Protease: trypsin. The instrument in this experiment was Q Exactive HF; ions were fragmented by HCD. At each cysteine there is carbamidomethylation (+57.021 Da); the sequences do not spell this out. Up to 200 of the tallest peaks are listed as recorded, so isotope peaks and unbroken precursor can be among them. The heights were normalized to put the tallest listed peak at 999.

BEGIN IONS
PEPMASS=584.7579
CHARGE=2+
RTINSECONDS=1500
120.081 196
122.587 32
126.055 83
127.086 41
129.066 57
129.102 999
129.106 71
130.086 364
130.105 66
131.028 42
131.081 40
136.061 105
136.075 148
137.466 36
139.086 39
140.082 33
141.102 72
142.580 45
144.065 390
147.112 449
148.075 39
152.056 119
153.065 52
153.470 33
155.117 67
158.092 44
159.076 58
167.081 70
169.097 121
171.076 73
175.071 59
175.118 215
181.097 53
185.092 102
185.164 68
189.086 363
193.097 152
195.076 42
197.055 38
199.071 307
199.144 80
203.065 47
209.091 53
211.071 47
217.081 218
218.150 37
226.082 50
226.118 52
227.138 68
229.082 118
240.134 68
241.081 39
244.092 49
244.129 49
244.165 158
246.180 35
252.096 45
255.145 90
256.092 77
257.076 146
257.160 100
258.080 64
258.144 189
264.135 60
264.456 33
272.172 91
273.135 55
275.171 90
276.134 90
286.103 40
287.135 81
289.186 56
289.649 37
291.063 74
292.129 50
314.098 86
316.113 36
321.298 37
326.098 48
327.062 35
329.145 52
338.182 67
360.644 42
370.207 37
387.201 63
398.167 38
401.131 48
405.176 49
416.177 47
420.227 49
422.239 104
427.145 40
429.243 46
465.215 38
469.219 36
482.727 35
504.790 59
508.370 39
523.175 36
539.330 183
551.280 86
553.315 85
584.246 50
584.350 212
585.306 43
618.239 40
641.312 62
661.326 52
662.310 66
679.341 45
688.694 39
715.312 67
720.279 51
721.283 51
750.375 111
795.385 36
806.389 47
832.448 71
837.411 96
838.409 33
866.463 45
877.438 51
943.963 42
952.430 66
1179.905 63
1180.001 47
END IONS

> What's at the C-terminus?
Residue: lysine (K).

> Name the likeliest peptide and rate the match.
1) DTDSAQEFQK | 99%

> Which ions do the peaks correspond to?
- imm(F), 120.081
- y1-H2O, 129.102
- y1-NH3, 130.086
- y1-H2O M+1, 130.105
- y1, 147.112
- a2, 189.086
- b2-H2O, 199.071
- b2, 217.081
- y2-H2O, 257.160
- y2-NH3, 258.144
- y2, 275.171
- internal-SAQ, 287.135
- b3-H2O, 314.098
- internal-AQE, 329.145
- b4-H2O, 401.131
- internal-QEF, 405.176
- internal-SAQE, 416.177
- y3, 422.239
- y4, 551.280
- b6, 618.239
- y5-H2O, 661.326
- y5-NH3, 662.310
- y5, 679.341
- y6, 750.375
- y7, 837.411
- y7 M+1, 838.409
- y8, 952.430

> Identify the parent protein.
Pyridine nucleotide-disulfide oxidoreductase domain-containing protein 1 (PYROXD1, Q8WU10), residues 133 to 142.

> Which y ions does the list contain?
y1, y2, y3, y4, y5, y6, y7 and y8.